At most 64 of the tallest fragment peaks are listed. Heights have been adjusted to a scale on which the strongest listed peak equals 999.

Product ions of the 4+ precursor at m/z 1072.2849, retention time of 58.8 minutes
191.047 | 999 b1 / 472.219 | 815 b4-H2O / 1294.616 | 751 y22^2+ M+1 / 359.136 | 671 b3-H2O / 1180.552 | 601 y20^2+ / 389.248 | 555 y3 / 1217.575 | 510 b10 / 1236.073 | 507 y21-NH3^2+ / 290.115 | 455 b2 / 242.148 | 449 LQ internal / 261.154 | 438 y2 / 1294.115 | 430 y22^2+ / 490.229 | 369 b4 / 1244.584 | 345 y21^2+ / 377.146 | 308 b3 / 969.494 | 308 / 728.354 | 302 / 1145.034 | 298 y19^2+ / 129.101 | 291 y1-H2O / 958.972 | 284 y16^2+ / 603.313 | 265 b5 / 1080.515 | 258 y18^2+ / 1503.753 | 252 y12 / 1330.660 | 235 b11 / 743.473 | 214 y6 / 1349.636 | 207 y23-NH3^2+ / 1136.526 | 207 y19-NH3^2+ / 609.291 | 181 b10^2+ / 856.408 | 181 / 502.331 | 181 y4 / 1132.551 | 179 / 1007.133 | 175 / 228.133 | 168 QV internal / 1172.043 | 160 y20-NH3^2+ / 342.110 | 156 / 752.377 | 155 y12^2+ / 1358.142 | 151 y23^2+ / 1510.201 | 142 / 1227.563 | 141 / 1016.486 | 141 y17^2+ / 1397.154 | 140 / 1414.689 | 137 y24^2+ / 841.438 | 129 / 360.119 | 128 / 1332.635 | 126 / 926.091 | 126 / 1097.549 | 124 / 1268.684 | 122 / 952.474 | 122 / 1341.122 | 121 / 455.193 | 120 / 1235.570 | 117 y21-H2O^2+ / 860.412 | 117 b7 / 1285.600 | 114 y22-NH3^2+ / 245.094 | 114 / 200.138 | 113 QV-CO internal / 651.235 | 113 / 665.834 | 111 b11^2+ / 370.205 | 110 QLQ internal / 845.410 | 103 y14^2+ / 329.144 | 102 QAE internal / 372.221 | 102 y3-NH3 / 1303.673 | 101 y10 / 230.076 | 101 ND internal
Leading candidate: [+43.0058]-M[+15.9949]VSLLQEKNDLQLQVQAEQDNLADAEERC[+57.0215]DQLIKNK
Probability correct: 99%
Modifications: carbamylation on the N-terminus, oxidation on M1 and carbamidomethylation on C29
Formula: C177H297N53O66S2
Mass error: +3.5 ppm
Cleavages seen: 24 of 35
Protein: Myosin-7 (MYH7, P12883)
Precursor neutral mass: 4285.110 Da
Residues the ladder does not order: Q6-E7, K8-D10, N21-L22, A23-D24, A25-E26, E27-D30, Q31-L32, N35-K36

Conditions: This sample is of Homo sapiens origin. Experimental condition: clinical group: histologically normal; time: fetal; material: heart; extract: basic reversed-phase peptide fractionation; method: basic reversed-phase fractionation, LTQ Orbitrap Elite; fraction: 05. Proteolysis: trypsin. The technique used to fragment the peptides was HCD.